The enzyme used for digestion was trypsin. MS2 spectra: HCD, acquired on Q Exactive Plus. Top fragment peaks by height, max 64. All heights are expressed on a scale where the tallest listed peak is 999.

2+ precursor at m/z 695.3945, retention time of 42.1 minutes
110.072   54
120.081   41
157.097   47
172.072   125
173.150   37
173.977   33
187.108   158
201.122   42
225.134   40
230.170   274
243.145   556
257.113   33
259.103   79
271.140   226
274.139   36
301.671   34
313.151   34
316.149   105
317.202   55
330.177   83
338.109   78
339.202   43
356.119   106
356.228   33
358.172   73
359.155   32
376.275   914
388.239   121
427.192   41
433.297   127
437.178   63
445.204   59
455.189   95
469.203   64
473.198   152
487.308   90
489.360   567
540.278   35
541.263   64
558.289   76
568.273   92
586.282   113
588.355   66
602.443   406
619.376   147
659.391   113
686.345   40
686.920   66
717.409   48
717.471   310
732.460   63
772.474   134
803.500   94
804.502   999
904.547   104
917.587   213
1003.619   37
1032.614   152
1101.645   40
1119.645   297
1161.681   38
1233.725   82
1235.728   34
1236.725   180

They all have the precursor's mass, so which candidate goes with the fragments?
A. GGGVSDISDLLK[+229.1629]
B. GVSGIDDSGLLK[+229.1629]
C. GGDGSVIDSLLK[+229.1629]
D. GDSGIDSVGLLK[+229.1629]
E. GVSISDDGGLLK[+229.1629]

Choose A, GGGVSDISDLLK[+229.1629]. Match counts for b and y ions: 13 for A, 4 for B, 7 for C, 3 for D and 4 for E.

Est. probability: 99%
Annotated peaks:
  804.502 y(5)
  376.275 y(1)
  489.360 y(2)
  243.145 a(4)
  602.443 y(3)
  717.471 y(4)
  1119.645 y(8)
  230.170 whole tag
  271.140 b(4)
  917.587 y(6)
  187.108 internal-VS
  473.198 b(6)
  1032.614 y(7)
  172.072 b(3)
  586.282 b(7)
  316.149 internal-SDI
  455.189 b(6)-H2O
  568.273 b(7)-H2O
  330.177 a(5)
  558.289 a(7)
  358.172 b(5)
  445.204 a(6)
  157.097 internal-GV
  201.122 internal-IS
  1101.645 y(8)-H2O
  359.155 internal-GVSD